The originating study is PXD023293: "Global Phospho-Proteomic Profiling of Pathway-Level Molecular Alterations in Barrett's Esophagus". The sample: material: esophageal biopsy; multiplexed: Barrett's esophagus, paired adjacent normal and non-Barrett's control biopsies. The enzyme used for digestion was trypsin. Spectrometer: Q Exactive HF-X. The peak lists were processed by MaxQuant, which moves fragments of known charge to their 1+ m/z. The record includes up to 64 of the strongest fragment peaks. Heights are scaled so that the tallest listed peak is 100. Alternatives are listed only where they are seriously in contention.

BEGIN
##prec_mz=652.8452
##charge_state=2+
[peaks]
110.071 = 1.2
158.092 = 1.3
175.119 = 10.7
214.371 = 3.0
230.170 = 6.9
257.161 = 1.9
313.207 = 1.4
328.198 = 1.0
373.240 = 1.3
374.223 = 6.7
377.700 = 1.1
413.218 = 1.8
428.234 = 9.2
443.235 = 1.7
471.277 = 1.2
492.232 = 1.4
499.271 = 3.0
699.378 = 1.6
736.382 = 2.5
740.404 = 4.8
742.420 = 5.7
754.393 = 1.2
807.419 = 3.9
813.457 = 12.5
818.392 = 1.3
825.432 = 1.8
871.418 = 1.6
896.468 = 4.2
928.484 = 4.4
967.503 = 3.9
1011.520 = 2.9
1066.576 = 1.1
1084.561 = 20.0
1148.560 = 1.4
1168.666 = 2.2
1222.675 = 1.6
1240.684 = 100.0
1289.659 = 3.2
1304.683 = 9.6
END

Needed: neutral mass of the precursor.
Take the m/z, subtract 1.00728, multiply what remains by 2, and you get 1303.676 Da.

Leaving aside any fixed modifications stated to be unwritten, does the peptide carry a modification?
The answer is yes: a TMT 6/10/11-plex tag on the N-terminus and oxidation on M1.

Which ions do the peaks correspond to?
158.092 (y1-NH3); 175.119 (y1); 230.170 (cleaved tag); 257.161 (y2-NH3); 328.198 (y3-NH3); 428.234 (b2-CH4SO); 492.232 (b2); 499.271 (b3-CH4SO); 742.420 (y8); 754.393 (b6-CH4SO); 813.457 (y9); 818.392 (b6); 825.432 (b7-CH4SO); 871.418 (b7-H2O); 896.468 (b8-CH4SO); 928.484 (y10); 967.503 (b9-CH4SO); 1066.576 (b10-CH4SO); 1304.683 (precursor)

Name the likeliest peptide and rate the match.
[TMT6plex]-M[Oxidation]DAPASAAAVR
Conf.: 0.99

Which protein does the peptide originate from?
Aflatoxin B1 aldehyde reductase member 2 (AKR7A2, O43488), residues 51 to 61.

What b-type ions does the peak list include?
b2 and b6.

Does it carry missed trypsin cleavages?
No site was missed.

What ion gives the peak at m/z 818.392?
The ion b6 gives the peak at m/z 818.392; it corresponds to the first 6 residues (MDAPAS), charge 1+.